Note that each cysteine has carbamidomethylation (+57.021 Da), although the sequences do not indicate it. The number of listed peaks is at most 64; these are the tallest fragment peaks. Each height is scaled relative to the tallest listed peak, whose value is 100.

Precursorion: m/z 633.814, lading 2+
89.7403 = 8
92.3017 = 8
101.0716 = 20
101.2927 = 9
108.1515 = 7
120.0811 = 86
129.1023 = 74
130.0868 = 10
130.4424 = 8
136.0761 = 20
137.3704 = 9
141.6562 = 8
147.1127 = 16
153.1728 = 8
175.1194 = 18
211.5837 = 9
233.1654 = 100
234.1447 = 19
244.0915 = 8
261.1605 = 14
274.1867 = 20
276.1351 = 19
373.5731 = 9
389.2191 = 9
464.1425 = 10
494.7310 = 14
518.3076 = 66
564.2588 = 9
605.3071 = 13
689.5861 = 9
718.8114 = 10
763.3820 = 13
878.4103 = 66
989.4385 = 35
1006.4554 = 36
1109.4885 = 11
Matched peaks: 147.1127 = y1, 234.1447 = y2, 605.3071 = y5, 763.3820 = y7, 878.4103 = y8, 261.1605 = b2, 389.2191 = b3, 129.1023 = y1-H2O, 130.0868 = y1-NH3, 989.4385 = y9-NH3, 494.7310 = y9-H2O++, 233.1654 = a2, 244.0915 = int. QD, 276.1351 = int. FQ, 101.0716 = Q immonium, 120.0811 = F immonium
Best candidate: IFQDSAELESK
Certainty: near certain, 99%
PTMs: none; Monoisotopic mass: 1265.6139 Da; Explained intensity: 64%; Protein: Ribonucleoside-diphosphate reductase subunit M2 (Rrm2, P11157); Position in protein: 51-61; Species: Mus musculus; Measured neutral mass: 1265.613 Da; Residues the ladder does not order: I1-F2, S5-A6, E7-E9

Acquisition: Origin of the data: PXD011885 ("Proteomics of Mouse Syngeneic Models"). This sample is of Mus musculus origin. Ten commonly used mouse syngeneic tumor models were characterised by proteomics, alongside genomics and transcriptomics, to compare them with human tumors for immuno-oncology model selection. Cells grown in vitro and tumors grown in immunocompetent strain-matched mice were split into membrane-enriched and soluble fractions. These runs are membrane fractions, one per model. Sample conditions: strain: MC38; tumor type: colorectal cancer; extract: membrane-enriched fraction. Digestion of the proteins employed trypsin. Acquisition: HCD on Q Exactive.